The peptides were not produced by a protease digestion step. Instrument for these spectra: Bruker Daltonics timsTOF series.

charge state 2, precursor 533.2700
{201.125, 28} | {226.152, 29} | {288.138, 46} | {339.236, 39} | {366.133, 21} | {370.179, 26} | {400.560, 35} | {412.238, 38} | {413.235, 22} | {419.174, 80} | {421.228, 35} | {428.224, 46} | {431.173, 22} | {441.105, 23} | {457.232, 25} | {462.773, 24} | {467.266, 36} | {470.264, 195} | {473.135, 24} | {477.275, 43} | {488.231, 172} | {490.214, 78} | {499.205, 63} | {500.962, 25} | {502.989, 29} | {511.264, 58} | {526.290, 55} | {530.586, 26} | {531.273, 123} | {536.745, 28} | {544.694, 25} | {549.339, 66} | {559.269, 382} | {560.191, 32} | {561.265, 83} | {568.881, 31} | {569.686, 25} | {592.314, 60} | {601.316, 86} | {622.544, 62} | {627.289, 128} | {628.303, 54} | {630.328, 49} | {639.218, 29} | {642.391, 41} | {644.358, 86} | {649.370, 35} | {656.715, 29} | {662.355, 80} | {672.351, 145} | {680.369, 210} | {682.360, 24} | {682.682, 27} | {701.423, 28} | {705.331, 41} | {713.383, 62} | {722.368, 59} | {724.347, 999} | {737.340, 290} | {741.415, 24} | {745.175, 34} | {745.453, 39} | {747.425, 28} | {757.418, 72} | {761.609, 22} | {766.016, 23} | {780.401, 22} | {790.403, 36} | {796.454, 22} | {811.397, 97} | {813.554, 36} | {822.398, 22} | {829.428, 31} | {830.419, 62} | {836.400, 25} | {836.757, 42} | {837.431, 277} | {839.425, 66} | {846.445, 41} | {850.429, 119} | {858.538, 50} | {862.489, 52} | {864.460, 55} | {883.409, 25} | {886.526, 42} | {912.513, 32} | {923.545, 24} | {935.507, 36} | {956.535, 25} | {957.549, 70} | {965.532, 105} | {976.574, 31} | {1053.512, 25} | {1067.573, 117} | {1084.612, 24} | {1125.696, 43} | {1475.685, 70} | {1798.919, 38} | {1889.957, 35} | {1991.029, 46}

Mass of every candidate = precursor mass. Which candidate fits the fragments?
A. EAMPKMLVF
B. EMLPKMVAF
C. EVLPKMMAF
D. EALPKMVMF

Candidate C: EVLPKMMAF. b and y ions that find a matching peak: 0 for A, 1 for B, 5 for C and 0 for D.

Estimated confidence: near certain, 99%
Ion assignments:
a_2 201.125
LPK internal 339.236
PKMM internal 488.231
y_4 499.205
b_5-H2O 549.339
PKMMA internal 559.269
y_5 627.289
y_5 iso1 628.303
b_6-H2O 680.369
y_6 724.347
b_7 829.428
y_7 837.431